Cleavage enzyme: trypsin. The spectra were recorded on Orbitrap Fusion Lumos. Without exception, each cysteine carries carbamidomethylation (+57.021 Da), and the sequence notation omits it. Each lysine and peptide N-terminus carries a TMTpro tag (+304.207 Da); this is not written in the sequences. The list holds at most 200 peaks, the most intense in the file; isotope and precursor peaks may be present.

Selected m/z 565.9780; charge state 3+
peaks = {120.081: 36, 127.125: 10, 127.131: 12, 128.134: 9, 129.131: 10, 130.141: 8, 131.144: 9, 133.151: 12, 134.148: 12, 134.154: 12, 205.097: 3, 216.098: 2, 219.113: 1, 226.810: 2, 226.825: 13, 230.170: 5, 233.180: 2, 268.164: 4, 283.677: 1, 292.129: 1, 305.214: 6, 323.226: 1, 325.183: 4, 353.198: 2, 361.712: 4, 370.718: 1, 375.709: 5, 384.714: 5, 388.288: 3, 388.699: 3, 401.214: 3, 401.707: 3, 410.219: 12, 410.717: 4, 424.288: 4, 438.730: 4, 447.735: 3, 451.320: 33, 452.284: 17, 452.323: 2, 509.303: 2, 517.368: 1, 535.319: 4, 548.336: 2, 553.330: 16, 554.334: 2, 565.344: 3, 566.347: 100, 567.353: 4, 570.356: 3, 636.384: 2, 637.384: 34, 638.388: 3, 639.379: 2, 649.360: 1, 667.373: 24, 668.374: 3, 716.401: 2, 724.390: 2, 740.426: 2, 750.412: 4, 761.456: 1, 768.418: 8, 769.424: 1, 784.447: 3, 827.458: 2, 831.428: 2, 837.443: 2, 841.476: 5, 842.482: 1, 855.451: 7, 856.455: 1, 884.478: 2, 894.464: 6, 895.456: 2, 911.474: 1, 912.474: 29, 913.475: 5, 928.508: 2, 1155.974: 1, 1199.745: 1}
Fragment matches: y1 at 451.32, y2^2 at 283.68, y3 at 637.38, y4 at 784.45, y5 at 841.48, y6 at 928.51, b1 at 452.28, b2 at 553.33, b3 at 667.37, b4 at 768.42, b5 at 855.45, b6 at 912.47, y2-18 at 548.34, y6-17 at 911.47, b2-18 at 535.32, b3-18 at 649.36, b4-18 at 750.41, b5-18 at 837.44, b6-18 at 894.46, b6-17 at 895.46, a1 at 424.29, a3 at 639.38, a4 at 740.43, a5 at 827.46, a6 at 884.48, int GF at 205.10, int TN at 216.10, int FA at 219.11, int SGF at 292.13, imm F at 120.08, cleaved tag at 305.21, reporter at 127.13, reporter at 127.13, reporter at 128.13, reporter at 129.13, reporter at 130.14, reporter at 131.14, reporter at 133.15, reporter at 134.15, reporter at 134.15, y1+i at 452.32, b2+i at 554.33, y3+i at 638.39, b3+i at 668.37, b4+i at 769.42, y5+i at 842.48, b5+i at 856.46, b6+i at 913.48
Suggested sequence: FTNTSGFAN(deam)K
Probability correct: 98%
Molecular formula: C64[13C]14H120N14[15N]4O23
Theoretical neutral mass: 1694.9125 Da
Share of listed intensity explained: 64%
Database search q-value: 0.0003